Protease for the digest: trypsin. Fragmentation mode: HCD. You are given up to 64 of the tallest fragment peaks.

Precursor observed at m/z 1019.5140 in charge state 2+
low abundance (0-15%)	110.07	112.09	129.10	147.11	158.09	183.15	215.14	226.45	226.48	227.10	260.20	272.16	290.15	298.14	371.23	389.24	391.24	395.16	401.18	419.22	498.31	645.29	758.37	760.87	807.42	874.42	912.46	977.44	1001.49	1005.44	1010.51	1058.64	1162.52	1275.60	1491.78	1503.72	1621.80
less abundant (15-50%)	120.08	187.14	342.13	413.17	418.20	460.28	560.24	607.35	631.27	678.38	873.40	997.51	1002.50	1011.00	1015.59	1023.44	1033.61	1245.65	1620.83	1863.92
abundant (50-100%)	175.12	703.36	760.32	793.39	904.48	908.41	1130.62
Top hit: TLGFVDLLRDDFVEQDR (99%)
Elemental formula: C90H140N24O30; Calculated mass: 2037.0167 Da; Error: -1.6 ppm; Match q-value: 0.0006; Observed mass: 2037.013 Da; Peptide ends: one end was not made by the enzyme; Residues the ladder does not order: T1-L2, F4-V5, L7-R9, F12-V13
Fragment assignments:
- 112.09: imm. R-NH3
- 120.08: imm. F
- 158.09: y1-NH3
- 175.12: y1
- 187.14: a2
- 215.14: b2
- 272.16: b3
- 290.15: y2
- 401.18: y3-NH3
- 418.20: y3
- 498.31: internal-DLLR
- 703.36: y11(2+)
- 760.87: y12(2+)
- 793.39: y6
- 908.41: y7
- 912.46: y15(2+)
- 1005.44: y8-H2O
- 1010.51: precursor-H2O(2+)
- 1011.00: precursor-NH3(2+)
- 1015.59: b9
- 1023.44: y8
- 1130.62: b10
- 1162.52: y9-NH3
- 1245.65: b11
- 1275.60: y10-NH3
- 1491.78: b13
- 1503.72: y12-NH3
- 1620.83: b14
- 1863.92: b16